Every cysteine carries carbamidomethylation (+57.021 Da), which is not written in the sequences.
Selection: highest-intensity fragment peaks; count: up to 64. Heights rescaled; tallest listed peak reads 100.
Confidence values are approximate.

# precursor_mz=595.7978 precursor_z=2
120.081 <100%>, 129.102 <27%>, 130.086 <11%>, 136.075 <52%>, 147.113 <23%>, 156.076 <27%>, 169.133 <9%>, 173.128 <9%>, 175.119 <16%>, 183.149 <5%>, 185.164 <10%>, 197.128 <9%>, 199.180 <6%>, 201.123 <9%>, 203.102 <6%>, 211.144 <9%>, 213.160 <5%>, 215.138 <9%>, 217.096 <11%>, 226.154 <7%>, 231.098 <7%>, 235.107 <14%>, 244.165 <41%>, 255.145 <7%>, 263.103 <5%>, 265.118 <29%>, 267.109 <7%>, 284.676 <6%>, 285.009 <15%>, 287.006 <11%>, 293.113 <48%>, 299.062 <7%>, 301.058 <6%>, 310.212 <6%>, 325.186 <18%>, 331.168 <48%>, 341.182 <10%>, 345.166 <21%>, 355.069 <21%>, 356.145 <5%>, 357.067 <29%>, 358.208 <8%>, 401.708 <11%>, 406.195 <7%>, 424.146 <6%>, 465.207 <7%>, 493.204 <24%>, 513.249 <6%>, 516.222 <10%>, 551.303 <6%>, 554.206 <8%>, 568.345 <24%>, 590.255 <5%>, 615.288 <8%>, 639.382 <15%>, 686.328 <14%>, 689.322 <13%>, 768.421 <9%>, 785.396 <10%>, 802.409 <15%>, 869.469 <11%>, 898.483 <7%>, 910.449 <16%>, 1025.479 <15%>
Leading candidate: YELVAVCTVH
Probability: 0.99
Elemental formula: C53H83N13O16S
Theoretical neutral mass: 1189.5801 Da
Error: +0.8 ppm
Matched intensity: 22%
Species: Homo sapiens
Observed mass: 1189.581 Da
Specificity: one end was not made by the enzyme
Order taken from the database: Y1-E2, C7-T8
Interpreted peaks: 156.076: y1, 255.145: y2, 516.222: y4, 615.288: y5, 686.328: y6, 785.396: y7, 898.483: y8, 293.113: b2, 406.195: b3, 265.118: a2, 136.075: immonium Y

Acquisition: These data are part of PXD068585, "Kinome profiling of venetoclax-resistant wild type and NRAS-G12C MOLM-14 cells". The sample under study is from Homo sapiens. Recorded for this sample: strain: MOLM-14; material: cells; genotype: NRAS G12C; extract: multiplexed kinase inhibitor bead enrichment. The digestion used trypsin. The measurements used Q Exactive HF as the mass spectrometer and HCD for fragmentation.